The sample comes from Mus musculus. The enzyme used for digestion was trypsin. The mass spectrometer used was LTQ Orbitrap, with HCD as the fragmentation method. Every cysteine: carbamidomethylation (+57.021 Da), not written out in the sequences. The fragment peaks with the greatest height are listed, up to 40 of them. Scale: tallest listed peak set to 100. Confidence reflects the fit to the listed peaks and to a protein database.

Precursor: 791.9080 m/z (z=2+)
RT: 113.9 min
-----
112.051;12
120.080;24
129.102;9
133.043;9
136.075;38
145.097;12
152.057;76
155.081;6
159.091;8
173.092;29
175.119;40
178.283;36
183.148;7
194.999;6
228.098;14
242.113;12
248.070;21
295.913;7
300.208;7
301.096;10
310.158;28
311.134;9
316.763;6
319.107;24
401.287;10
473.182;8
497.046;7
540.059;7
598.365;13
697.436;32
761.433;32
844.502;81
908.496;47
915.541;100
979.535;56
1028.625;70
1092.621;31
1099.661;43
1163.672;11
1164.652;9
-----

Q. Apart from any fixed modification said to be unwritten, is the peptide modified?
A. Yes, as follows: oxidation on M11.

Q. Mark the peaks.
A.
y1: 175.12
y3: 401.29
y6: 761.43
y7: 908.50
y8: 979.54
y9: 1092.62
b2: 173.09
y5-64: 598.37
y6-64: 697.44
y7-64: 844.50
y8-64: 915.54
y9-64: 1028.63
y10-64: 1099.66
b2-18: 155.08
b3-18: 242.11
b5-18: 473.18
a2: 145.10
int(ASC-18): 301.10
int(ASC): 319.11
imm. F: 120.08
imm. C(cam): 133.04

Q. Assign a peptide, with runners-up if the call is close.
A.
* TASCALAFVNM[Oxidation]LLR (0.99)

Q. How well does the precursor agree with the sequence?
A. The theoretical value, m/z 791.9076, yields a relative error of +0.5 ppm.